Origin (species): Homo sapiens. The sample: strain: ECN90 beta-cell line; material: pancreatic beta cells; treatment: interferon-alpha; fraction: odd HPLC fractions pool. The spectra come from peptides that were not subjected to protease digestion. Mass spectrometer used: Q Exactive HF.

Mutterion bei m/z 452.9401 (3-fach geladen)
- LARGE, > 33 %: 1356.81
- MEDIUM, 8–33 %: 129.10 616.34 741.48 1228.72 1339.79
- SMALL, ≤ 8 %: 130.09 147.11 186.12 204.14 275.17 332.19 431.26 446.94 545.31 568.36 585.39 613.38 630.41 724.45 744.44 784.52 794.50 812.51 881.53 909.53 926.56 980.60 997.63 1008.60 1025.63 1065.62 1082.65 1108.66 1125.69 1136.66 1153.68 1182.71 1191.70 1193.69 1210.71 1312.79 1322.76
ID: KVRGTAKANVGAGK
P(correct): 99%
Elemental formula: C57H105N21O17
Calculated mass: 1355.7997 Da
Matched intensity: 85%
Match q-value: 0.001
From protein: Small ribosomal subunit protein eS24 (RPS24, P62847)
Measured neutral mass: 1355.798 Da
Residues the ladder does not order: V2-A6
Marked peaks: 1356.81 (prec); 616.34 (y7); 741.48 (b7); 1228.72 (y13); 129.10 (y1-H2O); 812.51 (b8); 613.38 (b6); 332.19 (y4); 545.31 (y6); 794.50 (b8-H2O); 1210.71 (b13); 926.56 (b9); 431.26 (y5); 1153.68 (b12); 1025.63 (b10); 997.63 (a10); 204.14 (y2); 585.39 (a6); 909.53 (b9-NH3); 724.45 (b7-NH3); 744.44 (y8); 1125.69 (a12); 1082.65 (b11); 186.12 (y2-H2O); 147.11 (y1); 130.09 (y1-NH3); 446.94 (prec-H2O^3); 1008.60 (b10-NH3); 1193.69 (b13-NH3); 784.52 (a8); 275.17 (y3); 1136.66 (b12-NH3); 1065.62 (b11-NH3); 1182.71 (a13)